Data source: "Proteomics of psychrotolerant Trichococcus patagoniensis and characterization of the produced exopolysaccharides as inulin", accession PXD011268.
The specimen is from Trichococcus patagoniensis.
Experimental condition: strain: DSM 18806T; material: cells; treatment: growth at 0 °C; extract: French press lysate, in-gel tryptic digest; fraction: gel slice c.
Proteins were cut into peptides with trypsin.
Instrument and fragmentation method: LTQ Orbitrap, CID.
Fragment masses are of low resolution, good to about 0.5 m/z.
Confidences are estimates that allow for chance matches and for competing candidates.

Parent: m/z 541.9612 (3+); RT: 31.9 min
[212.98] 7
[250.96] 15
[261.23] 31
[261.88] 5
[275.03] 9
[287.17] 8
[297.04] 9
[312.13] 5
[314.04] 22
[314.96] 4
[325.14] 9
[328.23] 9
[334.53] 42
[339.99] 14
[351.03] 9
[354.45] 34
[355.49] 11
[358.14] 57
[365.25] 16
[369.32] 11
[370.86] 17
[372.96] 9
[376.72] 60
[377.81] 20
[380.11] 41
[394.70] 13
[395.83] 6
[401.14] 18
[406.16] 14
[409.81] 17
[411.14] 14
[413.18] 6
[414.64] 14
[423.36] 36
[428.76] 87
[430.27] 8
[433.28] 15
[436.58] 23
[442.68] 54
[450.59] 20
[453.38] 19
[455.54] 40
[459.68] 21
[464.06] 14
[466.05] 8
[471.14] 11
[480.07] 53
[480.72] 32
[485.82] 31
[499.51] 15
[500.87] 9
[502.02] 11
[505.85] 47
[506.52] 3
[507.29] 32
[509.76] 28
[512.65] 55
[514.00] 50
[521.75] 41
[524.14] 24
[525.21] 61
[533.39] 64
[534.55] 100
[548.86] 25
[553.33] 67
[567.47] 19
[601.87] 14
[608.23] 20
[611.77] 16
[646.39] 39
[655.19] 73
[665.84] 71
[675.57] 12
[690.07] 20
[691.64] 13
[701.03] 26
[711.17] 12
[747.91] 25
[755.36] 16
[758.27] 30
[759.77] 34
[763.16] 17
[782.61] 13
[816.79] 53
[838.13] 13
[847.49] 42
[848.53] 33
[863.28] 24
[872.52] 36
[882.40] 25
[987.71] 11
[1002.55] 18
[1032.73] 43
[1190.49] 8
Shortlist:
1. TDKTEALLSYVQAGK (confidence 98%)
PTMs: none; Molecular formula: C71H118N18O25; Calculated monoisotopic mass: 1622.8516 Da; Precursor error: +6.3 ppm; Cleavages seen: 7 of 14; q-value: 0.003; Protein: S-adenosylmethionine synthase (metK, A0A2T5IKM0); Residues: 384-398; Observed mass: 1622.862 Da
Annotation: 376.72 (y7++) | 433.28 (y8++) | 480.72 (b9++) | 611.77 (b11++) | 646.39 (b6) | 675.57 (b12++) | 711.17 (b13++) | 759.77 (b7) | 872.52 (b8)